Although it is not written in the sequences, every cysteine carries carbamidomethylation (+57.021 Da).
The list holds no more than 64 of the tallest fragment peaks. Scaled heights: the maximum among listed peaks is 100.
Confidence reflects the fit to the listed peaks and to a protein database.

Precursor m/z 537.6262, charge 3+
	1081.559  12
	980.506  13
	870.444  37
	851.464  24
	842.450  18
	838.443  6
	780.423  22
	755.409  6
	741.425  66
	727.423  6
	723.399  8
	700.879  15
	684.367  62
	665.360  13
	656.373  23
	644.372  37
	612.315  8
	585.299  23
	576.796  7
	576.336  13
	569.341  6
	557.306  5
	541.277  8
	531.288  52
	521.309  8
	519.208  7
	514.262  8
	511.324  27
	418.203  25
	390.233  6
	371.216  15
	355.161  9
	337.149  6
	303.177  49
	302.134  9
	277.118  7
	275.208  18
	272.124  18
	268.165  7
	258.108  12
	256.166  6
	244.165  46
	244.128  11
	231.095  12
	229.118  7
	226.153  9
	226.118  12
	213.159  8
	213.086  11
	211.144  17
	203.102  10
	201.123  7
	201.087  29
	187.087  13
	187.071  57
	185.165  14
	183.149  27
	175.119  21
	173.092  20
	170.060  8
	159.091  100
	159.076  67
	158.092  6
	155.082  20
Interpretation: DLREAVWPLLDAGR
Confidence: 99%
Elemental formula: C72H115N21O21 | Theoretical neutral mass: 1609.8576 Da | Error: -0.5 ppm | Share of listed intensity explained: 52% | Bonds covered: 10 of 13 | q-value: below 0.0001 | From protein: Alcohol dehydrogenase, zinc-containing (SPO0231, Q5LX27) | Protein positions: 279-292 | Measured neutral mass: 1609.857 Da | Order not shown by the fragments: D1-L2, R3-E4, A12-G13
Peak labels: 159.091 = Imm-W; 741.425 = y7; 684.367 = b6; 531.288 = y5; 303.177 = y3; 870.444 = b7; 644.372 = y6; 201.087 = internal EA; 183.149 = internal PL-CO; 418.203 = y4; 585.299 = b5; 656.373 = a6; 175.119 = y1; 173.092 = internal EA-CO; 842.450 = a7; 211.144 = internal PL; 371.216 = y7^2; 514.262 = b4; 201.123 = a2; 229.118 = b2; 158.092 = y1-NH3; 557.306 = a5
Probable co-eluting peptide: DAAEAATEAGFSVDKK (3+, m/z 537.26): 187.071 = b2; 258.108 = b3; 275.208 = y2; 390.233 = y3; 576.336 = y5; 723.399 = y6; 780.423 = y7; 851.464 = y8; 980.506 = y9; 1081.559 = y10

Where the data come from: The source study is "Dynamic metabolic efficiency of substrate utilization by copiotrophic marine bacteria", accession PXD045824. Species listed for the study: Alteromonas macleodii and Ruegeria pomeroyi DSS-3. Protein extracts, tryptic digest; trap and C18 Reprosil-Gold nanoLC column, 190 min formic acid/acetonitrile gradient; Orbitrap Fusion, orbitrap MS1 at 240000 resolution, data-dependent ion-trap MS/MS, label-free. The digestion used trypsin. These spectra were measured on Orbitrap Fusion.